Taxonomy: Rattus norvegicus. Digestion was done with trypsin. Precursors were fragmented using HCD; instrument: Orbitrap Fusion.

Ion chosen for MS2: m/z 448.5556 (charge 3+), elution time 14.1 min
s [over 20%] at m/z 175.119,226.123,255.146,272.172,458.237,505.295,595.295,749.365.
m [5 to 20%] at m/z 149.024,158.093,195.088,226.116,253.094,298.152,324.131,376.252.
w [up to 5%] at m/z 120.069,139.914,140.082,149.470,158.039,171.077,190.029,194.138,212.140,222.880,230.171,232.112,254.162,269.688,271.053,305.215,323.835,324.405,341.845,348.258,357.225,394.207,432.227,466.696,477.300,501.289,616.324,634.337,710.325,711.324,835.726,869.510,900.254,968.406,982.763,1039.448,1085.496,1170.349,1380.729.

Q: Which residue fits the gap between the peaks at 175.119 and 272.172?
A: A gap of 97.053 fits proline (P), residue mass 97.053.

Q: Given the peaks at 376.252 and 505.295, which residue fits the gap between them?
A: With a residue mass of 129.043, glutamate (E) matches the gap of 129.043.

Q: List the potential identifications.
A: (+304.21)-AEEDHGEPR 0.99

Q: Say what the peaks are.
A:
158.09,y1-NH3+
175.12,y1+
195.09,int(HG)
253.09,int(DH)
254.16,y2-H2O+
255.15,y2-NH3+
272.17,y2+
298.15,y5++
305.22,cleaved tag
324.13,int(HGE)
348.26,a1+
376.25,b1+
458.24,y4+
477.30,a2+
505.30,b2+
595.30,y5+
616.32,b3-H2O+
634.34,b3+
710.33,y6+
749.37,b4+
968.41,y8+

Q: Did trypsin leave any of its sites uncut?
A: None present.

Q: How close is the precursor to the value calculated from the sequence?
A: +0.9 ppm, based on a calculated m/z of 448.5552.